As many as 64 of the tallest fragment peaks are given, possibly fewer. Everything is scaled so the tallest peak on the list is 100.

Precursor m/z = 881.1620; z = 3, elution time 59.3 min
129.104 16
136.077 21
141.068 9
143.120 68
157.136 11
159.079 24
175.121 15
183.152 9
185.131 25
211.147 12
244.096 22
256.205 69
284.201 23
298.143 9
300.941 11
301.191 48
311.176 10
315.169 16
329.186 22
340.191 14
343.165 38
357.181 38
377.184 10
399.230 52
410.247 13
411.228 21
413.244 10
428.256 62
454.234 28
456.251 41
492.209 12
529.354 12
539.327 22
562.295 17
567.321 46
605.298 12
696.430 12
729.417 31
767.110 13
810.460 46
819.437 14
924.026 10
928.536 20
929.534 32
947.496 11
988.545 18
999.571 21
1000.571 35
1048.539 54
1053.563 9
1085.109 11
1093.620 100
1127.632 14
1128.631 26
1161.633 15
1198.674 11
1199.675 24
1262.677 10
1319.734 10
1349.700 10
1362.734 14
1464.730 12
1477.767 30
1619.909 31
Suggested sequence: VGN(deam)ALPLENIPVGTVIHNIEMKPGK
Match confidence: strong
Monoisotopic mass: 2640.4309 Da
Share of listed intensity explained: 39%
Backbone bonds with an ion: 7 of 24
Protein match: Large ribosomal subunit protein uL2 (rplB, A0AAW9JSH4)
Measured neutral mass: 2640.464 Da
Order not shown by the fragments: V1-A4, P6-L7, N9-I10, P11-I16, H17-K22, P23-K25
Ions assigned: a2 (129.10) | internal GN(deam)A (244.10) | y3 (301.19) | a4 (315.17) | internal PLE (340.19) | b4 (343.17) | internal LEN (357.18) | a5 (428.26) | internal PLEN (454.23) | b5 (456.25) | internal PLENI (567.32) | y15²⁺ (810.46) | y17²⁺ (924.03) | y18²⁺ (988.55) | y9 (1053.56) | y20-NH3²⁺ (1085.11) | y20²⁺ (1093.62) | y15 (1619.91)

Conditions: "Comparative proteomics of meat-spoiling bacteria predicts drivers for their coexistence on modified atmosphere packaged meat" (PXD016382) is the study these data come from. Experimental condition: material: bacterial cells; medium: meat simulation medium; time: exponential growth phase. enzyme=trypsin. Instrument = Q Exactive HF-X; fragmentation = HCD.